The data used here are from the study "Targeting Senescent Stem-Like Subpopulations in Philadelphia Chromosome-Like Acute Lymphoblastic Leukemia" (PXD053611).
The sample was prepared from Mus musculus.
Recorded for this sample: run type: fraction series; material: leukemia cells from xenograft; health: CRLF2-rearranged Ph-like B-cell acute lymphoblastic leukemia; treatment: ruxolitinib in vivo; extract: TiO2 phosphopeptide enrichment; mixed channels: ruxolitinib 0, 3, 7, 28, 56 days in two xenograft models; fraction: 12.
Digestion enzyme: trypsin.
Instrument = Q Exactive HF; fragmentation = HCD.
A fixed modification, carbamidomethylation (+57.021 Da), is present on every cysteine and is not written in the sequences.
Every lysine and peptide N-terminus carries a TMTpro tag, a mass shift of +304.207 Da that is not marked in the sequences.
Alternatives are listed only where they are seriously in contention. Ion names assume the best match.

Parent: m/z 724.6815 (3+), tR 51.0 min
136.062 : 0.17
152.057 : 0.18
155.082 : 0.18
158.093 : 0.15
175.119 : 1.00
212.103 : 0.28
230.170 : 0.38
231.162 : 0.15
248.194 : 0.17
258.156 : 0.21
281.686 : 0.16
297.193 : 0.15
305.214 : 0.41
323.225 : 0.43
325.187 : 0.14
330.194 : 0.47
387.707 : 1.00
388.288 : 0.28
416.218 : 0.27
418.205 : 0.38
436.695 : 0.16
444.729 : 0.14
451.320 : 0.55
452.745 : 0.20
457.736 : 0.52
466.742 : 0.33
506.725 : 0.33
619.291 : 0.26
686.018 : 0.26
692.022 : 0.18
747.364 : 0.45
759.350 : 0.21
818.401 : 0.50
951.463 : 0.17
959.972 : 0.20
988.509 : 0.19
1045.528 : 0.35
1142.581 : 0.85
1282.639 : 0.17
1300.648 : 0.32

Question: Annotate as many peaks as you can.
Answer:
- 175.12: y1
- 418.21: y3
- 747.36: y6
- 818.40: y7
- 988.51: y9
- 1045.53: y10
- 1142.58: y11
- 1300.65: y13
- 231.16: b1²⁺
- 436.70: b4²⁺
- 158.09: y1-NH3
- 457.74: y8-NH3²⁺
- 1282.64: y13-H2O
- 330.19: b3-H3PO4²⁺
- 387.71: b4-H3PO4²⁺
- 416.22: b5-H3PO4²⁺
- 466.74: b6-H3PO4²⁺
- 506.73: b6-H2O²⁺
- 692.02: precursor-H3PO4³⁺
- 155.08: internal PG
- 212.10: internal PGG
- 325.19: internal PGGL
- 305.21: intact tag

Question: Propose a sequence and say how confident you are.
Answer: RES(ph)DGTPGGLASLENER (0.99)

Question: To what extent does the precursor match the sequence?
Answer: Against the calculated m/z of 724.6800, the error is +2.1 ppm.

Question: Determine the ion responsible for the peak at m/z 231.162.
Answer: Ion b1²⁺ is the peak at m/z 231.162: the first residue (R), charge 2+.

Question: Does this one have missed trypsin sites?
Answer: 1 (after R1).

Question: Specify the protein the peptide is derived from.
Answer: Sorbin and SH3 domain-containing protein 1 (Sorbs1, Q62417), residues 430 to 446.